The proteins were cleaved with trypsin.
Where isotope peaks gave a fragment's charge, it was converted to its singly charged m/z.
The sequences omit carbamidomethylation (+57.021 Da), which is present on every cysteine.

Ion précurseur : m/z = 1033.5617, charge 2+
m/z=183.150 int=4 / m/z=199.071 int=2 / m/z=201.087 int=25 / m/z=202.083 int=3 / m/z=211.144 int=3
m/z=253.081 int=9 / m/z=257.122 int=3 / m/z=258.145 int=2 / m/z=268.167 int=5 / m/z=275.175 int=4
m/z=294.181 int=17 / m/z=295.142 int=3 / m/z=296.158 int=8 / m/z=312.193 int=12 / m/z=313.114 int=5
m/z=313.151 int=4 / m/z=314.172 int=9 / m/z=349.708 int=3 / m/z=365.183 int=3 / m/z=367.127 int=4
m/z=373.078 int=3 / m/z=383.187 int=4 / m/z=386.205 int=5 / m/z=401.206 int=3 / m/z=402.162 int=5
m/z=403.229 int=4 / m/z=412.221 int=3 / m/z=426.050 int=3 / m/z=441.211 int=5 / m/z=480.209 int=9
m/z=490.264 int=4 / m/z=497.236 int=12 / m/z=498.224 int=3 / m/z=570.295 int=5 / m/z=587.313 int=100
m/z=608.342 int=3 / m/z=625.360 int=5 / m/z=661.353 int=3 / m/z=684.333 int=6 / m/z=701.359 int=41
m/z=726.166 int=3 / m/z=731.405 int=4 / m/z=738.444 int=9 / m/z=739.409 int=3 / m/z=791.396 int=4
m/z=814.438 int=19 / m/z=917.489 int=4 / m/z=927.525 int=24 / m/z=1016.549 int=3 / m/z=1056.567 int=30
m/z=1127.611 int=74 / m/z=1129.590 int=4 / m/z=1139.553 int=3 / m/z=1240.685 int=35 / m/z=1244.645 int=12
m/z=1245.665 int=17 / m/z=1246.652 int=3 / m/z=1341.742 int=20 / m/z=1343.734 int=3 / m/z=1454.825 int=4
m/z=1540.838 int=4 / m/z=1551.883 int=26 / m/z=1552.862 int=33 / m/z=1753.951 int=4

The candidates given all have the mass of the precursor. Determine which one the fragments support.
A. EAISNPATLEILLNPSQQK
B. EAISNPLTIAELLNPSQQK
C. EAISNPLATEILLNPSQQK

B, EAISNPLTIAELLNPSQQK. b and y ions matched: 12 for A, 16 for B and 13 for C.

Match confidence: near certain
What each peak is: PL-CO internal 183.150, b2 201.087, SN internal 202.083, PL internal 211.144, QQ internal 257.122, y2-NH3 258.145, y2 275.175, PLT-H2O internal 294.181, PSQ-H2O internal 295.142, b3-H2O 296.158, PLT internal 312.193, PSQ internal 313.151, b3 314.172, b4-H2O 383.187, y3-NH3 386.205, b4 401.206, y3 403.229, ISNP internal 412.221, PSQQ internal 441.211, y4 490.264, b5-H2O 497.236, b5-NH3 498.224, y5-NH3 570.295, y5 587.313, PLTIAE internal 625.360, y6-NH3 684.333, y6 701.359, y7 814.438, y8 927.525, y9 1056.567, y10 1127.611, y11 1240.685, y12 1341.742, y13 1454.825, y14 1551.883